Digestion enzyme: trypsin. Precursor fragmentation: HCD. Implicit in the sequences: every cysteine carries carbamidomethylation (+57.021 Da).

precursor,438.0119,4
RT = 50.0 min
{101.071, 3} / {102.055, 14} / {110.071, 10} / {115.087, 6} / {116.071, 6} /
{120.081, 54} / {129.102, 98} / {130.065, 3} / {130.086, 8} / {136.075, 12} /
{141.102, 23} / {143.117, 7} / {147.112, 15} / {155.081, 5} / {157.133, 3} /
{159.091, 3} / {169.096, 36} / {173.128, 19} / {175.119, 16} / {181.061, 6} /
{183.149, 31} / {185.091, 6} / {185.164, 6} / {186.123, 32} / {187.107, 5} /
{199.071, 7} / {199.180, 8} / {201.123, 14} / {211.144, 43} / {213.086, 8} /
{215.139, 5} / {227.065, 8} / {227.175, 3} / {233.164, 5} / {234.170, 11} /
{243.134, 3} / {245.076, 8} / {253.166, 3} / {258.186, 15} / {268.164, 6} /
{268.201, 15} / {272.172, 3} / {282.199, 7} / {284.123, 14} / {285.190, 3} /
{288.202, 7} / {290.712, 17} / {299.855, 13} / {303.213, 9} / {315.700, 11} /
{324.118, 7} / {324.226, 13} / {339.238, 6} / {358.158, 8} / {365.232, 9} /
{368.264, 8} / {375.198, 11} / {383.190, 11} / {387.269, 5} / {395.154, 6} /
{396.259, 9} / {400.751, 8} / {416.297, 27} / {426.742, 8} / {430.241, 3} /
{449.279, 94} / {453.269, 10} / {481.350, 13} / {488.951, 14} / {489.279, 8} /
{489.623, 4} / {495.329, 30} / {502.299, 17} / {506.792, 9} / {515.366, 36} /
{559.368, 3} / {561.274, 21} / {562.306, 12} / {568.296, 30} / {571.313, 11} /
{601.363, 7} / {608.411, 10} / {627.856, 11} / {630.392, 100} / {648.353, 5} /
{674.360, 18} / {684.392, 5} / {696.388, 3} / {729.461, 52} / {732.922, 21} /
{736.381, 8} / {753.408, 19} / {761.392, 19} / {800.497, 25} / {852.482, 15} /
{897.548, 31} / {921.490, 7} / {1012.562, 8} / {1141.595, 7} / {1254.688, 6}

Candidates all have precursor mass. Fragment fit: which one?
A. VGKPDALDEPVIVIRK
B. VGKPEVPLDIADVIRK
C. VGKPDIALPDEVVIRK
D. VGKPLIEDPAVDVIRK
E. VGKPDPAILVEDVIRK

Option D, VGKPLIEDPAVDVIRK. b and y ions with a match: 9 for A, 12 for B, 10 for C, 25 for D and 11 for E.

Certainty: 0.99
Peak assignments: 102.06 -> imm E, 129.10 -> a2, 130.09 -> y1-NH3, 141.10 -> int. PA-CO, 147.11 -> y1, 169.10 -> int. PA, 183.15 -> int. PL-CO, 185.09 -> int. DP-CO, 186.12 -> int. GK, 199.18 -> int. LI-CO, 211.14 -> int. PL, 213.09 -> int. DP, 215.14 -> int. IE-CO, 227.07 -> int. ED-H2O, 227.18 -> int. LI, 243.13 -> int. IE, 245.08 -> int. ED, 258.19 -> y4^2, 268.16 -> b3-NH3, 284.12 -> int. DPA, 285.19 -> b3, 299.86 -> y8^3, 303.21 -> y2, 315.70 -> y5^2, 324.23 -> int. PLI, 339.24 -> int. KPL, 358.16 -> int. IED, 365.23 -> y6^2, 383.19 -> int. DPAV, 396.26 -> int. GKPL, 400.75 -> y7^2, 416.30 -> y3, 426.74 -> b8^2, 449.28 -> y8^2, 453.27 -> int. PLIE, 488.95 -> y13^3, 495.33 -> b5, 506.79 -> y9^2, 515.37 -> y4, 562.31 -> y10-H2O^2, 568.30 -> int. PLIED, 571.31 -> y10^2, 608.41 -> b6, 627.86 -> y11^2, 630.39 -> y5, 684.39 -> y12^2, 729.46 -> y6, 732.92 -> y13^2, 800.50 -> y7, 852.48 -> b8, 897.55 -> y8